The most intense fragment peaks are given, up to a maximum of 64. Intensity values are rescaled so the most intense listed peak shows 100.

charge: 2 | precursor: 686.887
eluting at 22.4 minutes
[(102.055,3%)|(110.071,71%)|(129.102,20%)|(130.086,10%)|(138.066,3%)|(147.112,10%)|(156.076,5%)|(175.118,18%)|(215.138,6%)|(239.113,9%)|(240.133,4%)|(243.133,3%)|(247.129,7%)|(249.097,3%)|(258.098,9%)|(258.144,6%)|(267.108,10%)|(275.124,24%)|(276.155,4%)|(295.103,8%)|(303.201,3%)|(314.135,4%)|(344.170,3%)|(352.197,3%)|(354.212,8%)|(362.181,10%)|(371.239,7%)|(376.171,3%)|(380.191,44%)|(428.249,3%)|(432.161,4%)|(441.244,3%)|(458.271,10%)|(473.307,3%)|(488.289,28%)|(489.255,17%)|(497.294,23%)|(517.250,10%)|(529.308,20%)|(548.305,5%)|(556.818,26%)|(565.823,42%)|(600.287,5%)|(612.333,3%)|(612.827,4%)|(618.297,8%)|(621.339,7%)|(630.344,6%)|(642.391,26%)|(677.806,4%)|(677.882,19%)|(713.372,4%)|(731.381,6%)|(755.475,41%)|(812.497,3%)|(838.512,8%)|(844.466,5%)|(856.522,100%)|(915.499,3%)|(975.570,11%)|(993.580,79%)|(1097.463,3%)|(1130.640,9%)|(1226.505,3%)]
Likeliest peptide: IQ(deam)HHTLLASPVR [99%]
Theoretical neutral mass: 1371.7623 Da
Source protein: Alpha-2-macroglobulin (A2M, Q7SIH1)
Order not fixed by the main ion series: P10-V11
Fragment matches: y1+ 175.118 | y3+ 371.239 | y4+ 458.271 | y5+ 529.308 | y6+ 642.391 | y7+ 755.475 | y8+ 856.522 | y9+ 993.580 | y9++ 497.294 | y10+ 1130.640 | y10++ 565.823 | y11++ 630.344 | b2+ 243.133 | b3+ 380.191 | b4+ 517.250 | b5+ 618.297 | b6+ 731.381 | b7+ 844.466 | b8+ 915.499 | y3-NH3+ 354.212 | y4-NH3+ 441.244 | y8-H2O+ 838.512 | y9-H2O+ 975.570 | y9-H2O++ 488.289 | y10-H2O++ 556.818 | y11-H2O++ 621.339 | b3-H2O+ 362.181 | b5-H2O+ 600.287 | b6-H2O+ 713.372 | a2+ 215.138 | a3+ 352.197 | a4+ 489.255 | precursor-H2O++ 677.882 | int HT 239.113 | int HH-CO 247.129 | int Q(deam)H 267.108 | int HH 275.124 | int HHT 376.171 | imm(H) 110.071

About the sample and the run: Species listed for the study: Homo sapiens and Mycobacterium tuberculosis H37Rv. Conditions of this sample: material: exhaled breath condensate; extract: total protein, trypsin digest. Digestion of the proteins employed trypsin. MS/MS acquired on Q Exactive HF-X.